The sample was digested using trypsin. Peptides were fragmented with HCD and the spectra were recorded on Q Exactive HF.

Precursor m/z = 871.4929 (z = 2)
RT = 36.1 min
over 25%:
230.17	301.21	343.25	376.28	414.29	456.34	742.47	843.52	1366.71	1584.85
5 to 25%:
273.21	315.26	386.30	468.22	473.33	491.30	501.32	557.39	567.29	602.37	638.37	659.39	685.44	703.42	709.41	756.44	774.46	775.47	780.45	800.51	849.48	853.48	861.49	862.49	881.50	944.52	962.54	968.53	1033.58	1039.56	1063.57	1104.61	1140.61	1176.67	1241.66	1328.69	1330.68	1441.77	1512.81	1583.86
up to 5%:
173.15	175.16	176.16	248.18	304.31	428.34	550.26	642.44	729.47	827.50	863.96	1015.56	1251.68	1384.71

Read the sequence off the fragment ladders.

The precursor at m/z 871.4929, charge 2+, has a neutral mass of 1740.971 Da.

Reading from the C-terminal end, the y series starts at water plus a proton (19.018):
y1 376.28: +357.26 = K(+229.16)
y2 491.30: +115.02 = D
y3 638.37: +147.07 = F
y4 709.41: +71.04 = A
y5 780.45: +71.04 = A
y6 881.50: +101.05 = T
y7 968.53: +87.03 = S
y8 1039.56: +71.03 = A
y9 1140.61: +101.05 = T
y10 1241.66: +101.05 = T
y11 1328.69: +87.03 = S
y12 1441.77: +113.08 = L/I
Going from the last y ion to the whole peptide (MH+): 300.21 = A with the terminal +229.16

The b series goes from the N-terminus, and its starting value is a proton (1.007):
b1 301.21: +300.20 = A with the terminal +229.16
b2 414.29: +113.08 = L/I
b3 501.32: +87.03 = S
b4 602.37: +101.05 = T
b5 703.42: +101.05 = T
b6 774.46: +71.04 = A
b7 861.49: +87.03 = S
b8 962.54: +101.05 = T
b9 1033.58: +71.04 = A
b10 1104.61: +71.03 = A
b11 1251.68: +147.07 = F
b12 1366.71: +115.03 = D
Subtracting water and the last b ion from MH+: 357.26 = K(+229.16)

Record: peptide (+229.16)-ALSTTASTAAFDK(+229.16), matched; mass 1740.966 Da, calculated. Note that the steps do not separate L from I.

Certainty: 99%
Marked peaks: y1 +K(+229.16) at 376.28, y2 +D at 491.30, y3 +F at 638.37, y4 +A at 709.41, y5 +A at 780.45, y6 +T at 881.50, y7 +S at 968.53, y8 +A at 1039.56, y9 +T at 1140.61, y10 +T at 1241.66, y11 +S at 1328.69, y12 +L at 1441.77, b1 +(+229.16)-A at 301.21, b2 +L at 414.29, b3 +S at 501.32, b4 +T at 602.37, b5 +T at 703.42, b6 +A at 774.46, b7 +S at 861.49, b8 +T at 962.54, b9 +A at 1033.58, b10 +A at 1104.61, b11 +F at 1251.68, b12 +D at 1366.71, b6-H2O at 756.44, b8-H2O at 944.52, b9-H2O at 1015.56, a1 at 273.21, a2 at 386.30, a3 at 473.33, precursor-H2O(2+) at 862.49, cleaved tag at 230.17